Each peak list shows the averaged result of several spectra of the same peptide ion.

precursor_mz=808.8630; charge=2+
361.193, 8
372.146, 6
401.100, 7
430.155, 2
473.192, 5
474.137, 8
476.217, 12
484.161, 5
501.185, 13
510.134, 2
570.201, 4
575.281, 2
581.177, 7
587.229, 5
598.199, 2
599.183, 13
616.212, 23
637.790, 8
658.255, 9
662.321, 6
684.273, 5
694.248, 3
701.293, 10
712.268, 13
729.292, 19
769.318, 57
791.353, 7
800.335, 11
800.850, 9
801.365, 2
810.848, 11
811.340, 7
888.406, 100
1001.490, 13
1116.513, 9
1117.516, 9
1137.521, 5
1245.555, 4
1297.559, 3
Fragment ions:
mz,ion
361.19,y_2
476.22,y_3
575.28,y_4
662.32,y_5
791.35,y_6
888.41,y_7
1001.49,y_8
1116.51,y_9
1245.56,y_10
372.15,b_4
501.19,b_5
616.21,b_6
729.29,b_7
484.16,b_5-17
598.20,b_6-18
599.18,b_6-17
712.27,b_7-17
473.19,a_5
701.29,a_7
800.34,prec-17(2+)
430.16,int ADNE
474.14,int DNED
800.85,prec-17(2+) 13C
801.37,prec-17(2+) 13C2
1117.52,y_9 13C
Shortlist:
* AADNEDLPESVDWR 99%
Modifications: none
Formula: C68H101N19O27
Monoisotopic mass: 1615.7114 Da
Backbone bonds with an ion: 9 of 13

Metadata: The sample under study is from Zea mays. Method used for fragmentation: CID.